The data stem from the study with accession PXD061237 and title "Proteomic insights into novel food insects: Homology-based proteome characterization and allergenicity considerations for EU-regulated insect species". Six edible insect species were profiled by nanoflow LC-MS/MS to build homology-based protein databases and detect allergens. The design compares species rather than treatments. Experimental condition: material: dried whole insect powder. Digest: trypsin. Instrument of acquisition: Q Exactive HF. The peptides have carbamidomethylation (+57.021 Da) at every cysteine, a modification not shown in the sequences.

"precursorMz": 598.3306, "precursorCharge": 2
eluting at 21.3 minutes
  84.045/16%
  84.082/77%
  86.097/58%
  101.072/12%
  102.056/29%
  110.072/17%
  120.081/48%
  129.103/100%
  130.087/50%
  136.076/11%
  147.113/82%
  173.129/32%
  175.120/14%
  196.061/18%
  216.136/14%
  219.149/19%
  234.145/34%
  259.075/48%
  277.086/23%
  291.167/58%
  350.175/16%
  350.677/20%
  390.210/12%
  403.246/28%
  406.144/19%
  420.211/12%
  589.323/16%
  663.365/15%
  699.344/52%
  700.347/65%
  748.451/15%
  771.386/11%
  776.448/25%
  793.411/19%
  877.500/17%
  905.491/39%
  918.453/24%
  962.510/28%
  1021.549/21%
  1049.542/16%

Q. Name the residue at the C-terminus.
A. Lysine (K)

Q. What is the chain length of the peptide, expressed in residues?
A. Residue count: 10.

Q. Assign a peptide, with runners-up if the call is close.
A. VFRPYLEGSK [0.99]

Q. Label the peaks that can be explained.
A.
- 147.113: y1+
- 234.145: y2+
- 291.167: y3+
- 420.211: y4+
- 793.411: y7+
- 403.246: b3+
- 663.365: b5+
- 776.448: b6+
- 905.491: b7+
- 962.510: b8+
- 1049.542: b9+
- 129.103: y1-H2O+
- 130.087: y1-NH3+
- 216.136: y2-H2O+
- 219.149: a2+
- 748.451: a6+
- 877.500: a7+
- 1021.549: a9+
- 589.323: p-H2O++
- 84.045: immonium E-H2O
- 84.082: immonium K-NH3
- 86.097: immonium L/I
- 102.056: immonium E
- 120.081: immonium F
- 136.076: immonium Y